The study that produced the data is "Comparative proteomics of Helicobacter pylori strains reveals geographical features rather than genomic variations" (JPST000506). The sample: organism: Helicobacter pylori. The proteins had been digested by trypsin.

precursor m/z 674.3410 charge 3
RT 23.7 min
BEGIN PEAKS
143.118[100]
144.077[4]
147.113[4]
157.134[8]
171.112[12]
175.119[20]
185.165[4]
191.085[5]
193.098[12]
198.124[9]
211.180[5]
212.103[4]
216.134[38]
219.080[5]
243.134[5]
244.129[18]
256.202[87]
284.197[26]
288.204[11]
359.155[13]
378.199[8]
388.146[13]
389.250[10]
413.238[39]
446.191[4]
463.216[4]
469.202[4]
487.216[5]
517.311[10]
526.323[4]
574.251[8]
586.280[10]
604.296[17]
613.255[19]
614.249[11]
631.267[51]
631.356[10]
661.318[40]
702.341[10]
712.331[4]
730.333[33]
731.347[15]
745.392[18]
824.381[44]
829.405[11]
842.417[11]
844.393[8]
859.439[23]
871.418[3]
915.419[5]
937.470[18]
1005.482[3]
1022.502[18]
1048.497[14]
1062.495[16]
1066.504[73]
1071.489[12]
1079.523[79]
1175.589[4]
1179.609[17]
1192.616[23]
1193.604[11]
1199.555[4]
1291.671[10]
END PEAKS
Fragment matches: 175.119 (y1), 288.204 (y2), 389.250 (y3), 517.311 (y4), 631.356 (y5), 745.392 (y6), 859.439 (y7), 1022.502 (y8), 1079.523 (y9), 1192.616 (y10), 1291.671 (y11), 244.129 (b2), 359.155 (b3), 446.191 (b4), 574.251 (b5), 631.267 (b6), 730.333 (b7), 829.405 (b8), 842.417 (y7-NH3), 1005.482 (y8-NH3), 1062.495 (y9-NH3), 1175.589 (y10-NH3), 613.255 (b6-H2O), 614.249 (b6-NH3), 712.331 (b7-H2O), 216.134 (a2), 702.341 (a7), 143.118 (int. IG-CO), 171.112 (int. IG), 388.146 (int. DSQG)
Rank 1: [Carbamidomethyl]-SVDSQGVVIGYNNNQTLR
Probability: 0.70
Observed mass: 2020.001 Da